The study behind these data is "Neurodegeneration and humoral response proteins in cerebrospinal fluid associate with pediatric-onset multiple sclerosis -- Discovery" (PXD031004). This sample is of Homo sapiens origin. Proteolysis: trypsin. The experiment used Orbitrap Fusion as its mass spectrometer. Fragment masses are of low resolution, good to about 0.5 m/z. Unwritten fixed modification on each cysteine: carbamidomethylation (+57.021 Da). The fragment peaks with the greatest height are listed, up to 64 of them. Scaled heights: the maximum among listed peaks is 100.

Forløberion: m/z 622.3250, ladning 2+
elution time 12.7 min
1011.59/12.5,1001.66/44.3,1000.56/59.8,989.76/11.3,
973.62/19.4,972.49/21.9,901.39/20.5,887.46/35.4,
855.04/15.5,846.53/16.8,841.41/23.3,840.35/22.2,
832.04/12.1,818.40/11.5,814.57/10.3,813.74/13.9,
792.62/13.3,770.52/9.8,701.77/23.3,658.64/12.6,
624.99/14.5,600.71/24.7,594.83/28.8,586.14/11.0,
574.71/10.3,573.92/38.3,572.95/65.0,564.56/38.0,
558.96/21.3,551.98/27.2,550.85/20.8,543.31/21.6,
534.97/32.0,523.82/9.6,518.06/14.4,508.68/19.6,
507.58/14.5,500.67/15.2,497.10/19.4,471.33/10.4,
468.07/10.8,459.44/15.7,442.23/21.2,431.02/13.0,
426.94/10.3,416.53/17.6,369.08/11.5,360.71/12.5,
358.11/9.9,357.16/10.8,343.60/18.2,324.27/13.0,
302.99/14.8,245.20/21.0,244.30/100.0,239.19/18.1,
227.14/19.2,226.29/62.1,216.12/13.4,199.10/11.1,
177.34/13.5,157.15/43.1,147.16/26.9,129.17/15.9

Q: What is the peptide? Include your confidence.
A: WRKDDGELPK
How sure: 99%
Other candidates: nothing close

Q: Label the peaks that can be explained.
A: 129.17 y_1-H2O; 147.16 y_1; 226.29 y_2-H2O; 244.30 y_2; 357.16 y_3; 471.33 b_3; 543.31 y_5; 887.46 b_7; 901.39 y_8; 1000.56 b_8; 1001.66 b_8 13C

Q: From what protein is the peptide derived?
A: Roundabout homolog 1 (ROBO1, Q9Y6N7), residues 295 to 304.

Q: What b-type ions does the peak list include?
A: b3, b7 and b8.

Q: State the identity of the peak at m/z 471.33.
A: m/z 471.33 = b_3; the first 3 residues (WRK), charge 1+.

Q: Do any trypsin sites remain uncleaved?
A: 2 skipped, after R2 and K3.